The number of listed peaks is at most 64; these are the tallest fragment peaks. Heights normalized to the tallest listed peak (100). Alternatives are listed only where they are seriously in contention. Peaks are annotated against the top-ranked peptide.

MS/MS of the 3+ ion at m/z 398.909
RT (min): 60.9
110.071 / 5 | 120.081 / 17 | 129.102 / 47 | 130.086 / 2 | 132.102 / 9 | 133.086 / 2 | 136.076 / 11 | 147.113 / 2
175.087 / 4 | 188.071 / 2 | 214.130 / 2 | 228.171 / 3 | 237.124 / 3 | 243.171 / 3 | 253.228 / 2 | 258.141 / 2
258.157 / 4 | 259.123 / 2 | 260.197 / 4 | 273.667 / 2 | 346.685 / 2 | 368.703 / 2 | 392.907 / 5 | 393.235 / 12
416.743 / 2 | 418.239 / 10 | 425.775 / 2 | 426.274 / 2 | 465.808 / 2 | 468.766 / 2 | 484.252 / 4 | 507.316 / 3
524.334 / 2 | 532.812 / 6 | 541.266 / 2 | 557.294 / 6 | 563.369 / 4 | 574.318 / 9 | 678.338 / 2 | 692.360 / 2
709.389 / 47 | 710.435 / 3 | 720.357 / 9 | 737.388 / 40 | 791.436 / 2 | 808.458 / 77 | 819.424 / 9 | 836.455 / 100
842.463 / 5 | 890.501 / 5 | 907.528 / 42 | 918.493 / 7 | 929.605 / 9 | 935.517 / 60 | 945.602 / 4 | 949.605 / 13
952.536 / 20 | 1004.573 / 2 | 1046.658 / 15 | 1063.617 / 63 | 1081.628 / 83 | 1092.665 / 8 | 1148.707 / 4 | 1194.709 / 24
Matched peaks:
b6 836.455
a6 808.458
b8 1063.617
b7 935.517
a5 709.389
a7 907.528
b5 737.388
p 1194.709
imm F 120.081
p-NH3+++ 393.235
imm Y 136.076
b6-NH3 819.424
y1 132.102
b4 574.318
b5-NH3 720.357
b7-NH3 918.493
b4-NH3 557.294
p-H2O+++ 392.907
y2 260.197
y2-NH3 243.171
int(VK) 228.171
Top hit: RRFNYVVKL, secure, 99%
Backbone bonds with an ion: 5 of 8
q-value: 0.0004
Protein: F-box only protein 25 (FBXO25, Q8TCJ0)
Location: 120-128
Protein's organism: Homo sapiens
Observed mass: 1193.705 Da

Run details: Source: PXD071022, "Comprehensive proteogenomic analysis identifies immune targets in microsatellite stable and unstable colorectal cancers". Organism of origin: Homo sapiens. The peptides were measured without protease digestion. The instrument was Orbitrap Ascend.